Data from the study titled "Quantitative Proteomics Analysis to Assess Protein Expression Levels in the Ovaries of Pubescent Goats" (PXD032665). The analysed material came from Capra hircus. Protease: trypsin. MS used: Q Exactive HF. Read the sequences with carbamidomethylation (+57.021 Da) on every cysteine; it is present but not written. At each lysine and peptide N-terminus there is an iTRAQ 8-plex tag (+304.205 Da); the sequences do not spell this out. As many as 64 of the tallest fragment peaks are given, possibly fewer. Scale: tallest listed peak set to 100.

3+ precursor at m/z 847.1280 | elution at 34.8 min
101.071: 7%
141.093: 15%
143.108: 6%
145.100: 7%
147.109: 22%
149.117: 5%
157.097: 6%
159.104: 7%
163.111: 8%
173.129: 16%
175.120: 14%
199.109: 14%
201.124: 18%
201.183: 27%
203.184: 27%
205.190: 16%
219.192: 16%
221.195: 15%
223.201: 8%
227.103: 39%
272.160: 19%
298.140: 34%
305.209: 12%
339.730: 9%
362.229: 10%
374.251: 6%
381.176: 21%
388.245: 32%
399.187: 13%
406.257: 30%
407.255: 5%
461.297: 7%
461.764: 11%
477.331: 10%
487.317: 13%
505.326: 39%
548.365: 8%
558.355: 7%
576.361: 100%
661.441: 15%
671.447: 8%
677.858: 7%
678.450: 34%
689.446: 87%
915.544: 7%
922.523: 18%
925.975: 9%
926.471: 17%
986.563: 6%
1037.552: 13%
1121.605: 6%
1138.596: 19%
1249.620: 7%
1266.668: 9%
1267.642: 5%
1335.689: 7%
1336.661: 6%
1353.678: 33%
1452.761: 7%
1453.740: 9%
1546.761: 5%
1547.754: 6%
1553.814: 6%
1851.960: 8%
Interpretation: TVALPEATVSQTDEDKAR
Match probability: 0.99
Mods: only the fixed ones
Precursor error: -5.1 ppm
Matched intensity: 73%
Bonds covered: 14 of 17
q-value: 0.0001
Precursor neutral mass: 2538.362 Da
Annotation: 576.36 [b3+]; 689.45 [b4+]; 505.33 [b2+]; 227.10 [int PE]; 298.14 [int PEA]; 678.45 [y3+]; 1353.68 [y9+]; 388.25 [y4-H2O++]; 406.26 [b1+]; 1138.60 [y7+]; 272.16 [int ATV]; 201.12 [int TV]; 922.52 [y5+]; 926.47 [y14++ isotope]; 173.13 [int TV-CO]; 661.44 [y3-NH3+]; 175.12 [y1+]; 199.11 [int PE-CO]; 1037.55 [y6+]; 399.19 [int PEAT]; 487.32 [b2-H2O+]; 305.21 [tag ion]; 461.76 [y5++]; 477.33 [a2+]; 1266.67 [y8+]; 925.98 [y14++]; 339.73 [y3++]; 548.37 [a3+]; 671.45 [b4-H2O+]; 558.36 [b3-H2O+]; 1249.62 [y8-NH3+]; 101.07 [imm. Q]; 1335.69 [y9-H2O+]; 915.54 [b6+]; 1452.76 [y10+]; 1553.81 [y11+]; 1336.66 [y9-NH3+]; 986.56 [b7+]